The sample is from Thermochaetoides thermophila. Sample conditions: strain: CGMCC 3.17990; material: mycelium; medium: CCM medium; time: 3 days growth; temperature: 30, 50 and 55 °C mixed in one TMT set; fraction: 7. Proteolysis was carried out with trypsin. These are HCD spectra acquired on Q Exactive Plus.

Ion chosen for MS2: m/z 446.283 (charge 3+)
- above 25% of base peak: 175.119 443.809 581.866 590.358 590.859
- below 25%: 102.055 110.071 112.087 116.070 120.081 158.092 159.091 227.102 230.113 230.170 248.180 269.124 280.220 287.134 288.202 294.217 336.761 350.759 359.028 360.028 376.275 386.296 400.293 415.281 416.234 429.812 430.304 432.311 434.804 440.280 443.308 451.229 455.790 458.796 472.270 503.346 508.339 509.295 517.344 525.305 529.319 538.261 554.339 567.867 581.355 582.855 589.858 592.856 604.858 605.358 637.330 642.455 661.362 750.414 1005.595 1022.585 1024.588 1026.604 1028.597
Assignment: [TMT6plex]-K[TMT6plex]LVSFER - 99%
Modifications: a TMT 6/10/11-plex tag on the N-terminus and a TMT 6/10/11-plex tag on K1
Monoisotopic mass: 1335.8280 Da
Explained intensity: 39%
Bond coverage: 6 of 6
Protein's organism: Chaetomium thermophilum
Neutral mass: 1335.827 Da
Residues whose order the peaks leave open: none
Explained peaks: immonium E 102.055; immonium R-NH3 112.087; immonium F 120.081; y1-NH3 158.092; y1 175.119; cleaved tag 230.170; y2-NH3 287.134; b1(2+) 294.217; b2(2+) 350.759; b3(2+) 400.293; b4-H2O(2+) 434.804; p-H2O(3+) 440.280; b4(2+) 443.809; y3 451.229; b5-H2O(2+) 508.339; b5(2+) 517.344; y4 538.261; b6(2+) 581.866; y5 637.330; y6 750.414